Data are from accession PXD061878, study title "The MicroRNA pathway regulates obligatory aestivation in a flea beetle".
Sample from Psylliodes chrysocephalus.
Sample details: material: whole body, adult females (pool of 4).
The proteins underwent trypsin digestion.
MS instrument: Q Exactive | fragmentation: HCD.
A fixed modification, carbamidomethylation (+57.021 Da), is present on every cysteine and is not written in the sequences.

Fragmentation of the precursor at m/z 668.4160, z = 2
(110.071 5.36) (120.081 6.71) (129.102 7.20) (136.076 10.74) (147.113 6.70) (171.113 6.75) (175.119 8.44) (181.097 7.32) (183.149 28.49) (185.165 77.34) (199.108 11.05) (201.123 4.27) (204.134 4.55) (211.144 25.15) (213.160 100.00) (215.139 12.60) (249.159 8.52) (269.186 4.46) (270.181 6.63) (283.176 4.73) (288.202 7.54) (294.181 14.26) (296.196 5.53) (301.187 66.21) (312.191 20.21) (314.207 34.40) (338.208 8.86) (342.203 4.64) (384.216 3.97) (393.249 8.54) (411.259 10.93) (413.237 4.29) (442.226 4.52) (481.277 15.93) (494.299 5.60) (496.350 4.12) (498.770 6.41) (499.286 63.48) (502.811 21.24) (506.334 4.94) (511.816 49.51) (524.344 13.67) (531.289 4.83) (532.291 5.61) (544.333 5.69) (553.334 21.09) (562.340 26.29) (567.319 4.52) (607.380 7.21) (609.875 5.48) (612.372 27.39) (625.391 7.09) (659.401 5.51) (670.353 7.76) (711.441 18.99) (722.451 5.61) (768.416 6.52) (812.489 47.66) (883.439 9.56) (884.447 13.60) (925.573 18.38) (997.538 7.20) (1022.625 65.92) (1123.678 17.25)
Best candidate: VLTPLTVLPTPGK - 0.99
PTMs: none
Elemental formula: C63H110N14O17
Calculated mass: 1334.8173 Da
Intensity explained: 84%
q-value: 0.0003
Protein match: VOC domain-containing protein (PSYICH_LOCUS11463, A0A9P0D3L7)
Location: 223-235
Precursor neutral mass: 1334.817 Da
Labelled peaks:
(110.071 5.36)[?] (120.081 6.71)[?] (129.102 7.20)[y1-H2O+] (136.076 10.74)[?] (147.113 6.70)[y1+] (171.113 6.75)[int(TP-CO)] (175.119 8.44)[?] (181.097 7.32)[int(TP-H2O)] (183.149 28.49)[int(PL-CO)] (185.165 77.34)[a2+] (199.108 11.05)[int(TP)] (201.123 4.27)[int(TV)] (204.134 4.55)[y2+] (211.144 25.15)[int(PL)] (213.160 100.00)[b2+] (215.139 12.60)[int(LT)] (249.159 8.52)[?] (269.186 4.46)[?] (270.181 6.63)[?] (283.176 4.73)[y3-H2O+] (288.202 7.54)[?] (294.181 14.26)[int(LTP-H2O)] (296.196 5.53)[b3-H2O+] (301.187 66.21)[y3+] (312.191 20.21)[int(LTP)] (314.207 34.40)[b3+] (338.208 8.86)[?] (342.203 4.64)[?] (384.216 3.97)[?] (393.249 8.54)[b4-H2O+] (411.259 10.93)[b4+] (413.237 4.29)[int(TPLT)] (442.226 4.52)[?] (481.277 15.93)[y5-H2O+] (494.299 5.60)[?] (496.350 4.12)[a5+] (498.770 6.41)[?] (499.286 63.48)[y5+] (502.811 21.24)[y10-H2O++] (506.334 4.94)[b5-H2O+] (511.816 49.51)[y10++] (524.344 13.67)[b5+] (531.289 4.83)[?] (532.291 5.61)[?] (544.333 5.69)[?] (553.334 21.09)[y11-H2O++] (562.340 26.29)[y11++] (567.319 4.52)[?] (607.380 7.21)[b6-H2O+] (609.875 5.48)[y12-H2O++] (612.372 27.39)[y6+] (625.391 7.09)[b6+] (659.401 5.51)[?] (670.353 7.76)[?] (711.441 18.99)[y7+] (722.451 5.61)[?] (768.416 6.52)[?] (812.489 47.66)[y8+] (883.439 9.56)[?] (884.447 13.60)[?] (925.573 18.38)[y9+] (997.538 7.20)[?] (1022.625 65.92)[y10+] (1123.678 17.25)[y11+]